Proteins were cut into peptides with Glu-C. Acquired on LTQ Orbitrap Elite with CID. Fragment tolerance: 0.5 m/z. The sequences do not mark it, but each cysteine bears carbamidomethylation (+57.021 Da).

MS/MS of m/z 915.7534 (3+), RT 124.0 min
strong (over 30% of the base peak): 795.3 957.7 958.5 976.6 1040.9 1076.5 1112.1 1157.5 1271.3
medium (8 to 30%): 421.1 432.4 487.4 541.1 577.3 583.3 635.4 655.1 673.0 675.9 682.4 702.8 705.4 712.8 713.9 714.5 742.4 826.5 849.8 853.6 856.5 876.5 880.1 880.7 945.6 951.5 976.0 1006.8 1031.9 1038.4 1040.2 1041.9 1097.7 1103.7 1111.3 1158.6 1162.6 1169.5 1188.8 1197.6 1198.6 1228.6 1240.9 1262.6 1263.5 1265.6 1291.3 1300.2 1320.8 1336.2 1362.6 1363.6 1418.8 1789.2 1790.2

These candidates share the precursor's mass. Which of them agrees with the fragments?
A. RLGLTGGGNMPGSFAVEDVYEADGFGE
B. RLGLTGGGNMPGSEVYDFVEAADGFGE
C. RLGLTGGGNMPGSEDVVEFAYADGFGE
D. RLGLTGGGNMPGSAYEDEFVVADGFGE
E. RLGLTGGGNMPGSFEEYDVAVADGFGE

B, that is, RLGLTGGGNMPGSEVYDFVEAADGFGE. Per candidate, the matched b and y ions number 13 for A, 17 for B, 14 for C, 13 for D and 12 for E.

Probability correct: 0.99
Fragment ions:
1271.3	b25++
1040.9	b20++
957.7	b10
795.3	y8
1188.8	b24-H2O++
1031.9	b20-H2O++
1418.8	y13
1169.5	b23++
712.8	b8
826.5	b9
876.5	y9-H2O
1197.6	b24++